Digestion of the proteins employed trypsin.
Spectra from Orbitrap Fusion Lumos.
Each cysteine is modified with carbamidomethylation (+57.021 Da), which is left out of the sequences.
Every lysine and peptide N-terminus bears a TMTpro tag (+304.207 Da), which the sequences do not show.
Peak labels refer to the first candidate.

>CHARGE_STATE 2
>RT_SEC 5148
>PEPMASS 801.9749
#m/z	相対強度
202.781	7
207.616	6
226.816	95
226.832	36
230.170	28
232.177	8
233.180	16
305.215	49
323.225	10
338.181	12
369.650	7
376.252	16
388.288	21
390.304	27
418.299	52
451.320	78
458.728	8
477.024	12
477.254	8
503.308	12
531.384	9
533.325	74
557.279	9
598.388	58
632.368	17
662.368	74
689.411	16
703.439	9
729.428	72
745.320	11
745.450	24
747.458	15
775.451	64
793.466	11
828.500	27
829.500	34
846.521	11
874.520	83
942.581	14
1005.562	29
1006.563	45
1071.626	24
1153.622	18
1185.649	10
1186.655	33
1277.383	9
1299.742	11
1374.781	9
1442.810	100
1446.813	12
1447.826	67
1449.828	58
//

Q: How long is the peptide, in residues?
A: Number of residues: 8.

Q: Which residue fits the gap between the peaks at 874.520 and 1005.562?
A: The residue mass of methionine (M) is 131.040, which matches the gap of 131.042.

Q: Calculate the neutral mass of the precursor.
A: 1601.935 Da; that is (m/z − 1.00728) times 2.

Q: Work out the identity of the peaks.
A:
  451.320 y1
  598.388 y2
  729.428 y3
  828.500 y4
  1185.649 y7
  418.299 b1
  533.325 b2
  662.368 b3
  775.451 b4
  874.520 b5
  1005.562 b6
  390.304 a1
  747.458 a4
  846.521 a5
  793.466 prec-NH3(2+)
  305.215 tag ion

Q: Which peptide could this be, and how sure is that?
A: IDEIVMFK, probability 99%

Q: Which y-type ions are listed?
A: y1, y2, y3, y4 and y7.